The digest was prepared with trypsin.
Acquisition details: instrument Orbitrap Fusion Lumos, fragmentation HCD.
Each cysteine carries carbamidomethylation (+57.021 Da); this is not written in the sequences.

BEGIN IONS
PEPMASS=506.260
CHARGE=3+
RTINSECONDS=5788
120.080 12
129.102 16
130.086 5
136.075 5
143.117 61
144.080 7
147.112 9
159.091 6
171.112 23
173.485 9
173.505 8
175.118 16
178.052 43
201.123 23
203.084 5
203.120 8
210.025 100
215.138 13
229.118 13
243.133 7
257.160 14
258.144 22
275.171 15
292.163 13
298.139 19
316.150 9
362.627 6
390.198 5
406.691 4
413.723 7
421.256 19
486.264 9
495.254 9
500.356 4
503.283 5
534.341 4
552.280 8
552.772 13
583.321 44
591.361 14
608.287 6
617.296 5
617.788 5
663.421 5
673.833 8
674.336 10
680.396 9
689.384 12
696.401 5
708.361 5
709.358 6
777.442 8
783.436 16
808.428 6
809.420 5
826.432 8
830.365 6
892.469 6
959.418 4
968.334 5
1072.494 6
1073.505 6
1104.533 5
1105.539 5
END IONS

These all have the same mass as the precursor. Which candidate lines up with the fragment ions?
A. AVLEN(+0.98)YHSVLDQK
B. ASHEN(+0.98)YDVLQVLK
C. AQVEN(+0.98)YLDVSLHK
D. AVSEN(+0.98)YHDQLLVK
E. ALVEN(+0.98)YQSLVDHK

Candidate A, AVLEN(+0.98)YHSVLDQK.

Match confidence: firm, 98%
Assigned peaks: 129.102 [y(1)-H2O+], 130.086 [y(1)-NH3+], 136.075 [immonium Y], 143.117 [a(2)+], 147.112 [y(1)+], 171.112 [b(2)+], 257.160 [y(2)-H2O+], 258.144 [y(2)-NH3+], 275.171 [y(2)+], 390.198 [y(3)+], 413.723 [y(7)++], 486.264 [y(4)-NH3+], 495.254 [y(8)++], 503.283 [y(4)+], 552.772 [y(9)++], 608.287 [y(10)-H2O++], 617.296 [y(10)++], 673.833 [y(11)++], 674.336 [y(11)++ 13C], 689.384 [y(6)+], 808.428 [y(7)-H2O+], 809.420 [y(7)-NH3+], 826.432 [y(7)+], 1104.533 [y(9)+], 1105.539 [y(9)+ 13C]